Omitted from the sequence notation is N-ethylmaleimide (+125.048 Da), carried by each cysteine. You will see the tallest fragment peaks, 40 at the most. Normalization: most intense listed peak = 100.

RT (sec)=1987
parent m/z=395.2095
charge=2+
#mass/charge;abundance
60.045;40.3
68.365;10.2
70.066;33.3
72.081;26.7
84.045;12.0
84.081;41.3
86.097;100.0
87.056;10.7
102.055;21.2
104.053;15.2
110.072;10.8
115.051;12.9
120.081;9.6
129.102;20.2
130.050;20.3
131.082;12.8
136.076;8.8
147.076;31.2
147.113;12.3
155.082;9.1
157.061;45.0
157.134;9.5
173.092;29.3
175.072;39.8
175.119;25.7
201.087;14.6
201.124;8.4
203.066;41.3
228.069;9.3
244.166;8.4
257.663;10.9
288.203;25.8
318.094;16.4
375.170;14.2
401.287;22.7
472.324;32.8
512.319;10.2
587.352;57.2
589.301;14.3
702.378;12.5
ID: SDDAILR (confidence 0.99)
Explained intensity: 46%
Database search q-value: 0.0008
Protein's organism: Caenorhabditis elegans
Observed mass: 788.404 Da
Peak identities: 60.045 a1 | 86.097 immonium L/I | 175.072 a2 | 175.119 y1 | 203.066 b2 | 288.203 y2 | 318.094 b3 | 401.287 y3 | 472.324 y4 | 587.352 y5 | 702.378 y6

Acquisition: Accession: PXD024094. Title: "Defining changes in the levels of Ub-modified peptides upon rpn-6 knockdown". The sample under study is from Caenorhabditis elegans. Study of how proteasome loss changes ubiquitinated peptides in young adult Caenorhabditis elegans. Day-5 adult worms were fed control vector RNAi or rpn-6 RNAi, and diGly-modified peptides were enriched and quantified label-free. Recorded for this sample: material: whole worms; genotype: wild type; time: day 5 of adulthood; extract: diGly (K-ε-GG) peptide enrichment; treatment: vector RNAi (control). The digestion used trypsin. MS2 spectra: HCD, acquired on Q Exactive HF.